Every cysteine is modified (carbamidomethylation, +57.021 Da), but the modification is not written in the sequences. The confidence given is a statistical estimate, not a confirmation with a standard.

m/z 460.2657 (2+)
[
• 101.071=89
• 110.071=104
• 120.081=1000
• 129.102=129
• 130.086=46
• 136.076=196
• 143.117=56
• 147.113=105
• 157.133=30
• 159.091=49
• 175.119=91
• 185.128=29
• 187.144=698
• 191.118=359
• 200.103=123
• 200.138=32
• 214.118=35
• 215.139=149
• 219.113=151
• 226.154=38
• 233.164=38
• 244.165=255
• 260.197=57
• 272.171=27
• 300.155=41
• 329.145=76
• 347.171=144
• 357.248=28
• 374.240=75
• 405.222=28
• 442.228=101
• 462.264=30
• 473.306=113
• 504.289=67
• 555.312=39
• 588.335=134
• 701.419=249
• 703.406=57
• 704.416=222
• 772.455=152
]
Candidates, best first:
1. FALDVNIK (prob. 99%)
Modified residues: none
Elemental formula: C43H70N10O12
Monoisotopic mass: 918.5175 Da
Precursor error: -0.7 ppm
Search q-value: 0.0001
Species: Mus musculus
Peak annotations:
120.081 Imm-F
191.118 a2
701.419 y6
772.455 y7
219.113 b2
588.335 y5
129.102 y1-H2O
473.306 y4
147.113 y1
442.228 int. LDVN
329.145 int. DVN
374.240 y3
260.197 y2
130.086 y1-NH3
300.155 int. ALD
214.118 int. VN
157.133 int. AL-CO
185.128 int. AL

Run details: The specimen is from Mus musculus. Recorded for this sample: genotype: wild type; material: spleen; extract: integral membrane fraction (carbonate-extracted); time: adult. Protein cleavage by trypsin.